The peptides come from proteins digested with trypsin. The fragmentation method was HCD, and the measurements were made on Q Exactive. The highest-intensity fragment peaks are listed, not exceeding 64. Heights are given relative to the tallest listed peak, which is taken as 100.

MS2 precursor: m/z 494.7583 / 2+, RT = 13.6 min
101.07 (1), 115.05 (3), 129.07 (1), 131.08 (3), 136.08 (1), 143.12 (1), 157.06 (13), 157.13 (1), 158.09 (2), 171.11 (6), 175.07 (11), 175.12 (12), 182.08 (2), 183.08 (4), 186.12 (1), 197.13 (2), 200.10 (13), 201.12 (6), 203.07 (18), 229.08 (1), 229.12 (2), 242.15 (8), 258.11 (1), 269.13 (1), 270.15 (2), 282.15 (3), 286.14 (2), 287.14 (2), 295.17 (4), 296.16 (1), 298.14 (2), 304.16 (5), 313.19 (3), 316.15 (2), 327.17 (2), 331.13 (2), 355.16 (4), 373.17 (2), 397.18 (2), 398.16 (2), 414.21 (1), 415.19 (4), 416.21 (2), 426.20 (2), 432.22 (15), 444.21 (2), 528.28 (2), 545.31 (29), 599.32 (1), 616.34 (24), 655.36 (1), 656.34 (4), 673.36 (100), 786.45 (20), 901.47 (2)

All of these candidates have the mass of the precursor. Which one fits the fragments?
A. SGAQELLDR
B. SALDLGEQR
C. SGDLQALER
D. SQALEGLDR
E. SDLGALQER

E fits best. Series b and y, matched ions: 2 for A, 3 for B, 5 for C, 3 for D and 12 for E.

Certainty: 0.99
Fragment ions:
101.07	imm(Q)
129.07	internal-GA
143.12	internal-LG-CO
158.09	y1-NH3
171.11	internal-LG
175.07	a2
175.12	y1
201.12	internal-DL-CO
203.07	b2
229.12	internal-DL
242.15	internal-LQ
258.11	internal-QE
286.14	internal-DLG
287.14	y2-NH3
298.14	b3-H2O
304.16	y2
313.19	internal-ALQ
316.15	b3
355.16	b4-H2O
373.17	b4
414.21	y3-H2O
415.19	y3-NH3
416.21	a5
426.20	b5-H2O
432.22	y3
444.21	b5
528.28	y4-NH3
545.31	y4
599.32	y5-NH3
616.34	y5
655.36	y6-H2O
656.34	y6-NH3
673.36	y6
786.45	y7
901.47	y8